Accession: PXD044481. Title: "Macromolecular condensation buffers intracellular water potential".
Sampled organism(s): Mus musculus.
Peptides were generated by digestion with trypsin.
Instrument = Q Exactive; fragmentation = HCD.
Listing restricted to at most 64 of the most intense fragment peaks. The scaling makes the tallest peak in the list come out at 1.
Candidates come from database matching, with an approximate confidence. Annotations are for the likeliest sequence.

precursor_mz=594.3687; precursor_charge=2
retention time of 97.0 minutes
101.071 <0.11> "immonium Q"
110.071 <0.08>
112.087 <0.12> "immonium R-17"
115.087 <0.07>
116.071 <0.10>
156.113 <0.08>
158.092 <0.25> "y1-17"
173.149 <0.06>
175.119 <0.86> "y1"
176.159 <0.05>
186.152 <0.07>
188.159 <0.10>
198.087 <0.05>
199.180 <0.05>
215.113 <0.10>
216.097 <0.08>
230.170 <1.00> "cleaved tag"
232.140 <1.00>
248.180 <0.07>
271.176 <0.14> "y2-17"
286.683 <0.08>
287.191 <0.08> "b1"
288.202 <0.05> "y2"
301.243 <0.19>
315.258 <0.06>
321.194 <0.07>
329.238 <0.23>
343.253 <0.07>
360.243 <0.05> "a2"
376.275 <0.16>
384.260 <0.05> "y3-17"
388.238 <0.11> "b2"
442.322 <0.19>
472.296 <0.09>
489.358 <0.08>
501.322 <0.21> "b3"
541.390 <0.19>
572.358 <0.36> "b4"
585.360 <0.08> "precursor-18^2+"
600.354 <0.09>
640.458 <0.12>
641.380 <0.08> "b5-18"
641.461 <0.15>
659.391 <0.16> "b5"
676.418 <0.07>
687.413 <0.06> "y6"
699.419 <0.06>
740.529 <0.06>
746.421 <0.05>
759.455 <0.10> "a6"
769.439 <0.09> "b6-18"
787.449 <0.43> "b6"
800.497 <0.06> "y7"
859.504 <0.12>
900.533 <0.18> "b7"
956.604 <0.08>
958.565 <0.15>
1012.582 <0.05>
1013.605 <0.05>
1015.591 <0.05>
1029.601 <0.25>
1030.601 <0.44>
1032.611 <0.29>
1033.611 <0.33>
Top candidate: [+229.1629]-GTLASQLLR
How sure: almost certain
Calculated mass: 1186.7237 Da
Bonds covered: 8 of 8
Protein: Family with sequence similarity 98, member C (Fam98c, E9PYD1)
Residues: 163-171
Taxon: Mus musculus
Residues whose order the peaks leave open: none